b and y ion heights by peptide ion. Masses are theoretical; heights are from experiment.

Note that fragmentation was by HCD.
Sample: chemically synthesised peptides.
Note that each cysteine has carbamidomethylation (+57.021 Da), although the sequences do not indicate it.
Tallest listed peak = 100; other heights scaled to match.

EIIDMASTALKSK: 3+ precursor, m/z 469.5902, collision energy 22
147.113 / 1 y1
234.145 / 1 y2
243.134 / 5 b2
324.208 / 1 y6(2+)
362.240 / 1 y3
367.724 / 5 y7(2+)
403.243 / 17 y8(2+)
468.763 / 24 y9(2+)
475.324 / 2 y4
526.276 / 100 y10(2+)
546.361 / 2 y5
582.818 / 66 y11(2+)
639.360 / 1 y12(2+)
647.409 / 3 y6
734.441 / 6 y7
805.478 / 4 y8
936.518 / 1 y9
1051.545 / 1 y10

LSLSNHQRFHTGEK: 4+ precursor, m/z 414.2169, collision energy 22
147.113 / 1 y1
201.123 / 8 b2
333.177 / 1 y3
380.528 / 1 y9(3+)
418.543 / 1 y10(3+)
434.225 / 1 y4
437.730 / 1 y7(2+)
447.553 / 9 y11(3+)
485.248 / 47 y12(3+)
501.759 / 3 y8(2+)
503.252 / 1 b13(3+)
514.259 / 100 y13(3+)
570.289 / 2 y9(2+)
571.283 / 1 y5
610.818 / 1 b10(2+)
627.310 / 2 y10(2+)
670.826 / 19 y11(2+)
727.368 / 1 y12(2+)

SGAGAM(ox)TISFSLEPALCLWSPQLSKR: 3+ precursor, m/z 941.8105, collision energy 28
145.061 / 5 b2
175.119 / 12 y1
273.119 / 10 b4
303.214 / 5 y2
344.156 / 19 b5
364.724 / 7 y6(2+)
390.246 / 7 y3
408.240 / 7 y7(2+)
491.192 / 14 b6
501.280 / 9 y8(2+)
503.330 / 4 y4
557.822 / 4 y9(2+)
592.240 / 11 b7
637.837 / 10 y10(2+)
694.379 / 7 y11(2+)
705.324 / 16 b8
728.441 / 37 y6
729.898 / 7 y12(2+)
778.424 / 64 y13(2+)
792.356 / 6 b9
815.473 / 48 y7
842.946 / 18 y14(2+)
899.488 / 13 y15(2+)
943.004 / 51 y16(2+)
1001.553 / 45 y8
1016.538 / 28 y17(2+)
1060.054 / 100 y18(2+)
1114.637 / 17 y9
1116.596 / 26 y19(2+)
1167.120 / 33 y20(2+)
1240.637 / 23 y21(2+)
1268.583 / 14 b13
1274.667 / 29 y10
1304.667 / 10 y23(2+)
1555.841 / 30 y13

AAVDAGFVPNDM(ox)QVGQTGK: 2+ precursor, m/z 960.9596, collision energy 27
143.081 / 2 b2
147.113 / 1 y1
204.134 / 8 y2
242.150 / 1 b3
305.182 / 4 y3
357.177 / 5 b4
428.214 / 3 b5
485.235 / 5 b6
490.262 / 8 y5
589.330 / 3 y6
595.777 / 9 y11(2+)
632.304 / 26 b7
645.311 / 3 y12(2+)
717.389 / 1 y7
731.372 / 16 b8
782.875 / 1 y15(2+)
864.424 / 3 y8
942.468 / 1 b10
979.451 / 2 y9
1057.495 / 1 b11
1093.494 / 2 y10
1190.547 / 100 y11
1204.530 / 1 b12
1289.615 / 14 y12
1436.684 / 4 y13
1493.705 / 8 y14
1564.742 / 2 y15
1679.769 / 1 y16

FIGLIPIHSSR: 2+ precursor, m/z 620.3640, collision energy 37
175.119 / 5 y1
261.160 / 20 b2
318.181 / 43 b3
348.693 / 10 y6(2+)
349.183 / 5 y3
405.235 / 2 y7(2+)
431.265 / 8 b4
486.242 / 8 y4
490.288 / 1 y9(2+)
599.326 / 4 y5
696.379 / 100 y6
809.463 / 18 y7
922.547 / 4 y8
979.568 / 49 y9
1092.652 / 2 y10

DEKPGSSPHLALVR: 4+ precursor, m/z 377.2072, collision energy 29
175.119 / 63 y1
274.187 / 27 y2
354.729 / 65 y6(2+)
378.552 / 4 y11(3+)
387.271 / 28 y3
403.256 / 56 y7(2+)
446.772 / 4 y8(2+)
458.309 / 86 y4
490.288 / 9 y9(2+)
518.799 / 22 y10(2+)
567.325 / 15 y11(2+)
571.393 / 100 y5
708.452 / 28 y6

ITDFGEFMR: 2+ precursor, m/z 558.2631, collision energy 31
175.119 / 8 y1
215.139 / 25 b2
306.159 / 3 y2
330.166 / 9 b3
393.684 / 2 y6(2+)
451.197 / 1 y7(2+)
453.228 / 11 y3
477.234 / 1 b4
501.721 / 1 y8(2+)
534.256 / 1 b5
582.270 / 6 y4
639.292 / 45 y5
786.360 / 56 y6
901.387 / 100 y7
1002.435 / 62 y8

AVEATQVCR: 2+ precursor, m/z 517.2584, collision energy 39
171.113 / 68 b2
175.119 / 68 y1
300.155 / 14 b3
335.150 / 27 y2
434.218 / 33 y3
562.277 / 32 y4
663.324 / 63 y5
734.361 / 79 y6
863.404 / 100 y7

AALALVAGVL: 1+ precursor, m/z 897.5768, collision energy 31
256.166 / 38 b3
327.203 / 100 b4
440.287 / 66 b5
539.355 / 38 b6
610.392 / 16 b7
667.414 / 35 b8
766.482 / 6 b9

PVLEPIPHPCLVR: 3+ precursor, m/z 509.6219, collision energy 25
175.119 / 2 y1
197.128 / 45 b2
310.213 / 12 b3
322.681 / 8 y5(2+)
439.255 / 23 b4
439.737 / 42 y7(2+)
442.255 / 8 b8(2+)
496.279 / 1 y8(2+)
536.308 / 3 b5
544.805 / 100 y9(2+)
547.302 / 1 y4
609.327 / 11 y10(2+)
644.355 / 28 y5
665.869 / 88 y11(2+)
715.403 / 18 y12(2+)
746.445 / 1 b7
781.414 / 2 y6
878.466 / 29 y7
883.504 / 1 b8
1088.603 / 12 y9

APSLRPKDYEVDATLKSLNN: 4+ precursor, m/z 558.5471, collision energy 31
133.061 / 100 y1
169.097 / 25 b2
247.104 / 9 y2
256.129 / 6 b3
344.703 / 3 y6(2+)
369.213 / 3 b4
395.227 / 2 y7(2+)
433.248 / 6 b8(2+)
447.220 / 3 y4
457.902 / 29 b12(3+)
481.581 / 8 b13(3+)
514.780 / 7 b9(2+)
515.263 / 7 b14(3+)
525.314 / 29 b5
552.958 / 7 b15(3+)
575.315 / 23 y5
579.301 / 60 b10(2+)
595.656 / 3 b16(3+)
602.314 / 17 y11(2+)
621.658 / 3 y16(3+)
624.667 / 6 b17(3+)
628.835 / 40 b11(2+)
659.353 / 4 y17(3+)
662.362 / 8 b18(3+)
686.349 / 95 b12(2+)
688.399 / 18 y6
700.376 / 9 b19(3+)
721.867 / 43 b13(2+)
750.462 / 2 b7
772.391 / 34 b14(2+)
789.446 / 8 y7
828.933 / 17 b15(2+)
860.484 / 4 y8
865.489 / 6 b8
892.981 / 3 b16(2+)
936.497 / 4 b17(2+)
1157.595 / 3 b10

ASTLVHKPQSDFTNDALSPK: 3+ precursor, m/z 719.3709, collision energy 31
147.113 / 15 y1
159.076 / 18 b2
244.166 / 100 y2
260.124 / 23 b3
331.198 / 52 y3
373.208 / 35 b4
444.282 / 12 y4
472.277 / 14 b5
515.319 / 25 y5
525.291 / 5 b10(2+)
582.804 / 26 b11(2+)
609.336 / 15 b6
630.346 / 10 y6
656.338 / 8 b12(2+)
706.862 / 5 b13(2+)
710.341 / 40 y13(2+)
737.430 / 14 b7
744.389 / 30 y7
763.884 / 5 b14(2+)
774.389 / 67 y14(2+)
821.397 / 31 b15(2+)
842.918 / 94 y15(2+)
845.436 / 41 y8
856.916 / 17 b16(2+)
892.452 / 70 y16(2+)
913.458 / 5 b17(2+)
948.994 / 29 y17(2+)
956.974 / 11 b18(2+)
992.505 / 29 y9
999.518 / 20 y18(2+)
1043.034 / 7 y19(2+)
1107.532 / 12 y10
1164.601 / 4 b11
1194.564 / 19 y11
1419.675 / 80 y13

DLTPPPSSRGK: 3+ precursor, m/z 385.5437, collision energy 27
147.113 / 1 y1
204.134 / 1 y2
229.118 / 32 b2
316.180 / 16 y6(2+)
330.166 / 7 b3
360.235 / 1 y3
364.706 / 100 y7(2+)
413.233 / 75 y8(2+)
447.267 / 2 y4
463.756 / 11 y9(2+)
504.759 / 1 b10(2+)
520.298 / 1 y10(2+)
534.299 / 8 y5
631.352 / 42 y6
728.405 / 50 y7
825.458 / 1 y8

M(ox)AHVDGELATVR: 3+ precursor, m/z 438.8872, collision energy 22
175.119 / 4 y1
188.121 / 2 y3(2+)
219.080 / 1 b2
223.640 / 8 y4(2+)
274.187 / 9 y2
280.182 / 12 y5(2+)
285.621 / 1 b5(2+)
314.131 / 2 b6(2+)
344.703 / 1 y6(2+)
356.139 / 2 b3
373.214 / 1 y7(2+)
375.235 / 58 y3
378.653 / 18 b7(2+)
430.727 / 1 y8(2+)
435.195 / 9 b8(2+)
446.272 / 100 y4
455.207 / 3 b4
470.713 / 3 b9(2+)
521.237 / 1 b10(2+)
548.791 / 1 y10(2+)
559.356 / 23 y5
570.234 / 4 b5
584.309 / 1 y11(2+)
627.255 / 8 b6
688.399 / 1 y6
745.420 / 1 y7
756.298 / 79 b7
860.447 / 1 y8
869.382 / 16 b8
940.419 / 1 b9